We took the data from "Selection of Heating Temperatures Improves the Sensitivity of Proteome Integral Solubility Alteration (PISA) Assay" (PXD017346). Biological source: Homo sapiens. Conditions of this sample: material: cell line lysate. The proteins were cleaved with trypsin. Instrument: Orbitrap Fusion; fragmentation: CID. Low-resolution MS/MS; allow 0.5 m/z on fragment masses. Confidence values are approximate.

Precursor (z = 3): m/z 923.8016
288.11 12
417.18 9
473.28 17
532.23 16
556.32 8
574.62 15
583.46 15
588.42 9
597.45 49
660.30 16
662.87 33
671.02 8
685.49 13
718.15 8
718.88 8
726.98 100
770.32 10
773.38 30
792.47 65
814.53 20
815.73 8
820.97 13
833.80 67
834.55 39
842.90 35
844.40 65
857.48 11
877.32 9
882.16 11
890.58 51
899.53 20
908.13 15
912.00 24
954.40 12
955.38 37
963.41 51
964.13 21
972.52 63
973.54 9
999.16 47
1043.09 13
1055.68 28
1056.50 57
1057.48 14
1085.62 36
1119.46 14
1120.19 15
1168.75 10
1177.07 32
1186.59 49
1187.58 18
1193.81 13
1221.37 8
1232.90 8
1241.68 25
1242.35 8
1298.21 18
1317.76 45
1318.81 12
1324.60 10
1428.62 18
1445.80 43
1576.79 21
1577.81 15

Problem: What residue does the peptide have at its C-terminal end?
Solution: Arginine (R).

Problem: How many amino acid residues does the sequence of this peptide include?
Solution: Peptide length = 21 residues.

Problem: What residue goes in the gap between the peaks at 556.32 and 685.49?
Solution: Delta = 129.17; match: glutamate (E) (residue mass 129.04).

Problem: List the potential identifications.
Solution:
1) (tmt)-VVQEENQHMQMTIQALQDELR - almost certain

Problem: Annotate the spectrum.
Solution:
- b(10) 2+, 726.98
- y(7), 844.40
- b(11) 2+, 792.47
- y(8), 972.52
- b(7), 1056.50
- b(14) 2+, 963.41
- b(13)-H2O 2+, 890.58
- b(8) 2+, 597.45
- y(10), 1186.59
- b(15) 2+, 999.16
- y(11), 1317.76
- y(12), 1445.80
- y(9), 1085.62
- b(12) 2+, 842.90
- b(9) 2+, 662.87
- b(18) 2+, 1177.07
- y(6), 773.38
- b(16) 2+, 1055.68
- b(19) 2+, 1241.68
- y(13), 1576.79
- b(5), 814.53
- b(13) 2+, 899.53
- y(10) M+1, 1187.58
- b(20) 2+, 1298.21
- y(4), 532.23
- y(5), 660.30
- y(13) M+1, 1577.81
- b(7) M+1, 1057.48
- b(17) 2+, 1119.46
- b(4), 685.49
- y(17) 2+, 1043.09
- y(11) M+1, 1318.81
- y(2), 288.11
- y(14) 2+, 857.48
- b(9), 1324.60
- y(8) M+1, 973.54
- y(3), 417.18
- y(20) 2+, 1221.37
- b(10)-H2O 2+, 718.15
- b(3), 556.32
- b(5) M+1, 815.73

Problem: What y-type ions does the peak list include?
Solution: y2, y3, y4, y5, y6, y7, y8, y9, y10, y11, y12, y13, y14, y17 and y20.

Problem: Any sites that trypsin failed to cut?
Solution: Zero.